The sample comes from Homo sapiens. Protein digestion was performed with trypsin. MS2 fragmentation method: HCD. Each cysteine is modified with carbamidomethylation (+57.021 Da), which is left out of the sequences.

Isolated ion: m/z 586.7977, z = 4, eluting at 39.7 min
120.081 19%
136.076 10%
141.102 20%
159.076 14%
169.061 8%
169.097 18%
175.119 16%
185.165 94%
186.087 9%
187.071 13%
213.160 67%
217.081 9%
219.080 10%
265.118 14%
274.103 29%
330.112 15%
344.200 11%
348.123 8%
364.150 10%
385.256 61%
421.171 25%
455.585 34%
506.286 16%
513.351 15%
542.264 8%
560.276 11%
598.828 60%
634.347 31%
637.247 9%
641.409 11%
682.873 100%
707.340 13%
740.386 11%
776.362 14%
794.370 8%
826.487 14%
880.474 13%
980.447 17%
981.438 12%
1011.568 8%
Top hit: VIMSEFSADPAGQGQGQQKPLR (prob. 99%)
Modified residues: none
Molecular formula: C100H162N30O33S
Mass error: -1.0 ppm
Backbone bonds with an ion: 15 of 21
Explained peaks: immonium F 120.08 | internal PA-CO 141.10 | internal SA 159.08 | internal PA 169.10 | y1 175.12 | a2 185.17 | internal GQ 186.09 | internal AD 187.07 | b2 213.16 | internal SE 217.08 | internal MS 219.08 | internal SAD 274.10 | internal MSE-H2O 330.11 | b3 344.20 | internal MSE 348.12 | internal SEF 364.15 | y3 385.26 | internal FSAD 421.17 | y13(3+) 455.59 | y9(2+) 506.29 | y4 513.35 | b5-H2O 542.26 | b5 560.28 | y11(2+) 598.83 | y12(2+) 634.35 | y5 641.41 | y13(2+) 682.87 | b6 707.34 | y14(2+) 740.39 | b7-H2O 776.36 | b7 794.37 | y7 826.49 | b9 980.45 | y9 1011.57